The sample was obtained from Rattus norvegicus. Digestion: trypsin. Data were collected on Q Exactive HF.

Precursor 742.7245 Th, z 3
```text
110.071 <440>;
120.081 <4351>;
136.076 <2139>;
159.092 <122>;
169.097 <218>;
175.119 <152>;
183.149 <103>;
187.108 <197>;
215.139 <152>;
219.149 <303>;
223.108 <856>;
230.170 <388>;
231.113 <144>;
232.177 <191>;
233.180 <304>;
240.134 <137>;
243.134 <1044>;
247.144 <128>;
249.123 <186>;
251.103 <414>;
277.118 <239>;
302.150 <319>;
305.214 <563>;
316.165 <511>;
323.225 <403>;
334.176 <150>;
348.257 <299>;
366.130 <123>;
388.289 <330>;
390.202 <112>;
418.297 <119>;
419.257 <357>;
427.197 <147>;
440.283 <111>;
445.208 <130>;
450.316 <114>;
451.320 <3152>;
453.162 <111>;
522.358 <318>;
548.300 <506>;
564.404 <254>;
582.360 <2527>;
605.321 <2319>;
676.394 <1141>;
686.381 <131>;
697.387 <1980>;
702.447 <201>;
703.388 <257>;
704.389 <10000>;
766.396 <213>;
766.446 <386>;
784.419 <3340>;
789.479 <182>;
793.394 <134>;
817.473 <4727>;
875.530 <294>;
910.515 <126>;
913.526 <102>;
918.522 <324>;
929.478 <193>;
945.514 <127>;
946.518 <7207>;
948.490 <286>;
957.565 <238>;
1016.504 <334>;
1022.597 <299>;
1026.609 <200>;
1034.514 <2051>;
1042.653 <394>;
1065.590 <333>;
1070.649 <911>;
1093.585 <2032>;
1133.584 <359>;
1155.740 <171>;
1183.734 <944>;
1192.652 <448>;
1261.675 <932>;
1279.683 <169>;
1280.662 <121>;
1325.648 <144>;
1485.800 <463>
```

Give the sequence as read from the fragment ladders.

The precursor has m/z 742.7245 and charge 3+, which gives a neutral mass of 2225.152 Da.

Series: y; read from: C-terminus; start: water plus a proton (19.018):
y1 451.320: +432.302 = K(+304.21)
y2 582.360: +131.040 = M
y3 697.387: +115.027 = D
y4 784.419: +87.032 = S
y6 1034.514: +250.095 = a gap, perhaps S + Y
y7 1133.584: +99.070 = V
y8 1280.662: +147.078 = F
Last y ion to MH+: 945.50 = a stretch of undetermined residues

Stepping through the b ions from the N-terminus, beginning from a proton (1.007):
b1 419.257: +418.250 = N with the terminal +304.21
b2 548.300: +129.043 = E
b3 605.321: +57.021 = G
b4 704.389: +99.068 = V
b5 817.473: +113.084 = L/I
b6 946.518: +129.045 = E
b7 1093.585: +147.067 = F
b8 1192.652: +99.067 = V
b9 1279.683: +87.031 = S

Joining the ladders at b 1279.683 and y 784.419: 163.06 = Y

The spectrum matches (+304.21)-NEGVIEFVSYSDMK(+304.21), whose calculated mass is 2225.154 Da. The masses do not tell L from I, so that choice is not read from the ladders.

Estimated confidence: 99%
Peak identities: 451.320 [y1] | 582.360 [y2] | 697.387 [y3] | 784.419 [y4] | 1034.514 [y6] | 1133.584 [y7] | 1280.662 [y8] | 419.257 [b1] | 548.300 [b2] | 605.321 [b3] | 704.389 [b4] | 817.473 [b5] | 946.518 [b6] | 1093.585 [b7] | 1192.652 [b8] | 1279.683 [b9] | 1016.504 [y6-H2O] | 686.381 [b4-H2O] | 1261.675 [b9-H2O] | 676.394 [a4] | 789.479 [a5] | 918.522 [a6] | 1065.590 [a7] | 169.097 [VS-H2O internal] | 187.108 [VS internal] | 215.139 [IE-CO internal] | 219.149 [FV-CO internal] | 223.108 [SY-CO internal] | 243.134 [IE internal] | 247.144 [FV internal] | 249.123 [EF-CO internal] | 251.103 [SY internal] | 277.118 [EF internal] | 316.165 [FVS-H2O internal] | 334.176 [FVS internal] | 366.130 [YSD internal] | 390.202 [IEF internal] | 453.162 [SYSD internal] | 120.081 [imm(F)] | 136.076 [imm(Y)] | 305.214 [cleaved tag]